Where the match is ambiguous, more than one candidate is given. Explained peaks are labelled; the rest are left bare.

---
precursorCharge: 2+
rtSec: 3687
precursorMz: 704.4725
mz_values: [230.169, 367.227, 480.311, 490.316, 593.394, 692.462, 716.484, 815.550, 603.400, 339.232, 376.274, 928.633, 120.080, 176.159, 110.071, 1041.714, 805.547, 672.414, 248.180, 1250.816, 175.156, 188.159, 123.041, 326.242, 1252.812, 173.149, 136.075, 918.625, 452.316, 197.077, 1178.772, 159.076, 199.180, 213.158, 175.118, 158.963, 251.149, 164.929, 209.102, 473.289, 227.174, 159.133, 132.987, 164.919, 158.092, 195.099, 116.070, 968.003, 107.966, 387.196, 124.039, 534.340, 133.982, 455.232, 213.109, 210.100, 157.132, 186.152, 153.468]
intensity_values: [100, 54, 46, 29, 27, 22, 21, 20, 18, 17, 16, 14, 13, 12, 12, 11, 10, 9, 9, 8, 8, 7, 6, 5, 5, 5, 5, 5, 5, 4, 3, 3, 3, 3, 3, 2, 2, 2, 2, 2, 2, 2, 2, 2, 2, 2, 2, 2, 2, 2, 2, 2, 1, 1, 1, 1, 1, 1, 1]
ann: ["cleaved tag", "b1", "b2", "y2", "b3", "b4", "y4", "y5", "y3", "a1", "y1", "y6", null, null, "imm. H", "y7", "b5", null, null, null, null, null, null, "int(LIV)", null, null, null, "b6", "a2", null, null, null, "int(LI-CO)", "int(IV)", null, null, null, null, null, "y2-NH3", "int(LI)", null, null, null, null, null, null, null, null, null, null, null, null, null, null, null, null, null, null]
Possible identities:
1. [TMT6plex]-HLIVLINK[TMT6plex] (0.99)
Modified residues: a TMT 6/10/11-plex tag on the N-terminus and a TMT 6/10/11-plex tag on K8
Elemental formula: C61[13C]8H120N14[15N]2O14
Explained intensity: 76%
Bonds covered: 7 of 7
From protein: Eukaryotic peptide chain release factor GTP-binding subunit ERF3A (Gspt1, Q8R050)
Residues: 351-358
Taxon: Mus musculus
Observed mass: 1406.930 Da
Order taken from the database: none

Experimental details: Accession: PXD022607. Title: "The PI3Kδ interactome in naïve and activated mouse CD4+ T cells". The sample analysed here came from Mus musculus. Conditions of this sample: material: CD4+ T cell blasts; extract: streptavidin affinity purification; mixed: p110δ-AviTag vs control pull-down, unstimulated vs TCR-stimulated. The sample was digested using trypsin. Run on Q Exactive Plus, fragmented with HCD.